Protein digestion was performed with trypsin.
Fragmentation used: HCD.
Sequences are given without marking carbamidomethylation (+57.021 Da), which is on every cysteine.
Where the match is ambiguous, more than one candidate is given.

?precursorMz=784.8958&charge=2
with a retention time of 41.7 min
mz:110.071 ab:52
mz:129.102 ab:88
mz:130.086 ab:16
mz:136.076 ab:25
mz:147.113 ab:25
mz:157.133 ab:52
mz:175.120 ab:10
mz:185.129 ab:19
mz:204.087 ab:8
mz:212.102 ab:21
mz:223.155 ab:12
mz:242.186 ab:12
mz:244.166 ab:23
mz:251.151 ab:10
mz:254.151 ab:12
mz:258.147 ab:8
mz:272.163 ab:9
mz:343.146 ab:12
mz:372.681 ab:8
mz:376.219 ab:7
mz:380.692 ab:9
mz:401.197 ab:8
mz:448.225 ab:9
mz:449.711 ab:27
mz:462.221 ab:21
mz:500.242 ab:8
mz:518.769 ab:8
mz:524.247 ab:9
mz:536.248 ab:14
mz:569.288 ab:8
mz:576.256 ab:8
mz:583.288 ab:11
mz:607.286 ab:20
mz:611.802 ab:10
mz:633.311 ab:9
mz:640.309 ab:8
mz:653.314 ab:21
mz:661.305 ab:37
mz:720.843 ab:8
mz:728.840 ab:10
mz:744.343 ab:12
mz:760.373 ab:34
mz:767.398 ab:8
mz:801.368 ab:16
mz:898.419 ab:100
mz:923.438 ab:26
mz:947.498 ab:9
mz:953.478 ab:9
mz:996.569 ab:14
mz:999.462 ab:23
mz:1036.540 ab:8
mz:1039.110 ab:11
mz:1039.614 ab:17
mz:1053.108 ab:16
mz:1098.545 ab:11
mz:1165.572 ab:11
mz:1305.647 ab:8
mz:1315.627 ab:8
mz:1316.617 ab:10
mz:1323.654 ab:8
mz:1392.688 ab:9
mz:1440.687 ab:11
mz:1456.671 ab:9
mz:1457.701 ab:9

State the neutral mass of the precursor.
Taking the proton mass 1.00728 off the m/z and then multiplying by 2 gives 1567.777 Da.

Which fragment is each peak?
y1 at 147.113; y3 at 376.219; y4 at 536.248; y5 at 607.286; y6 at 744.343; y7 at 801.368; y8 at 898.419; y8++ at 449.711; y9 at 999.462; y9++ at 500.242; y10 at 1098.545; y13 at 1440.687; y13++ at 720.843; y1-H2O at 129.102; y1-NH3 at 130.086; y2-NH3 at 258.147; internal PNM at 343.146; internal PNMVTP at 640.309; imm. H at 110.071

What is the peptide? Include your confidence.
KPNMVTPGHACTQK
ID confidence: 0.90

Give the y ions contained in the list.
y1, y3, y4, y5, y6, y7, y8, y9, y10 and y13.

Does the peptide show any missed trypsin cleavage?
No missed sites.

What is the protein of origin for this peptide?
Fructose-bisphosphate aldolase A (ALDOA, P04075, Homo sapiens), residues 230 to 243; the same sequence is also encoded elsewhere (other genes: 2).